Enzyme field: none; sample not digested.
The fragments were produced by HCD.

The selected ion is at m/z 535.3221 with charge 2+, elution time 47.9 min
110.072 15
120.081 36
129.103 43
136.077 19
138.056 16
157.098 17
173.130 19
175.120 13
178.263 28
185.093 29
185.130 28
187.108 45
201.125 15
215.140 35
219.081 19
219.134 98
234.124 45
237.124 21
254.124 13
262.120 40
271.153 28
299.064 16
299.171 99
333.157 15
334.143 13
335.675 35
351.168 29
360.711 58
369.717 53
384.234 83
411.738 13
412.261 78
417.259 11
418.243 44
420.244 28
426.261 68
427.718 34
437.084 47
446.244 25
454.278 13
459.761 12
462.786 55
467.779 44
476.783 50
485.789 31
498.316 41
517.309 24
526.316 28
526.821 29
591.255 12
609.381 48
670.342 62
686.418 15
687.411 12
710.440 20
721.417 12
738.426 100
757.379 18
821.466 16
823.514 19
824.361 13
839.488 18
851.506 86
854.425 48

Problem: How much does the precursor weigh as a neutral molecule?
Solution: It is 1068.630 Da, since (m/z − 1.00728) × 2 gives that value.

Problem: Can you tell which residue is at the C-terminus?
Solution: Valine (V)

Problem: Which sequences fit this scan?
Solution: NRIPKEITV [very strong]

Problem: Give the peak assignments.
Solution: 219.134 y2 +TV, 686.418 y6, 271.153 b2 +NR, 384.234 b3 +I, 609.381 b5 +PK, 738.426 b6 +E, 369.717 b6++, 851.506 b7 +I, 426.261 b7++, 476.783 b8++ +T, 201.125 y2-H2O, 254.124 b2-NH3, 360.711 b6-H2O++, 417.259 b7-H2O++, 467.779 b8-H2O++, 823.514 a7, 526.316 precursor-H2O++, 526.821 precursor-H2O++ iso1

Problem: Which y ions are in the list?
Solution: y2 and y6.